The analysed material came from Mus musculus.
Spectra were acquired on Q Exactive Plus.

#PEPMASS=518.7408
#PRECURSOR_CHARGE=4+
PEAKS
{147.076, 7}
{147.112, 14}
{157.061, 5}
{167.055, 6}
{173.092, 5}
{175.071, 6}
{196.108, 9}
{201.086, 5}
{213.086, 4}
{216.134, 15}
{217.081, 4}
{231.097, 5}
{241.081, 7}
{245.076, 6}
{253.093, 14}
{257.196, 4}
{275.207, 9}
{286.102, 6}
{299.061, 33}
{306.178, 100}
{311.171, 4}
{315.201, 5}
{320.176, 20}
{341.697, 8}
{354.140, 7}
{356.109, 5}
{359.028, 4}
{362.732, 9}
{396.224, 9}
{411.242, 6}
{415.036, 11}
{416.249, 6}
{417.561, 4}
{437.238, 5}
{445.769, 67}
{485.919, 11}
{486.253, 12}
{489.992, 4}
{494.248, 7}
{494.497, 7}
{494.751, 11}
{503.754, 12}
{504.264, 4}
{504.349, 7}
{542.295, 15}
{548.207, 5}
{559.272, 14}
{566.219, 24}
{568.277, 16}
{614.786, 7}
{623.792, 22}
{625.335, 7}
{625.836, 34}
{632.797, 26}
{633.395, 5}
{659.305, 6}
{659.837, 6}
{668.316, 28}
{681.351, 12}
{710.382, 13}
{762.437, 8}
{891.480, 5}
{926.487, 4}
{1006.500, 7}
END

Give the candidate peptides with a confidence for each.
SKVTGS[+79.9663]PAEEDEEETKKK, fairly high, 95%

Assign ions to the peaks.
668.316 → y11++
632.797 → y10++
623.792 → y10-H2O++
320.176 → b7-H3PO4++
568.277 → y9++
216.134 → b2
542.295 → b6-H3PO4
147.112 → y1
559.272 → y9-H2O++
710.382 → b8-H3PO4
503.754 → y8++
494.751 → y8-H2O++
275.207 → y2
762.437 → y6
1006.500 → y8
494.497 → precursor-H3PO4++++ isotope
504.349 → y4
494.248 → precursor-H3PO4++++
416.249 → b4
659.305 → y11-H2O++
633.395 → y5
315.201 → b3
437.238 → y7-H2O++
891.480 → y7
504.264 → y8++ isotope
257.196 → y2-H2O

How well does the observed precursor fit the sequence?
That is an error of -0.8 ppm, since the calculated m/z is 518.7412.

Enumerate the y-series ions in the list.
y1, y2, y4, y5, y6, y7, y8, y9, y10 and y11.

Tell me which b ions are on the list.
b2, b3 and b4.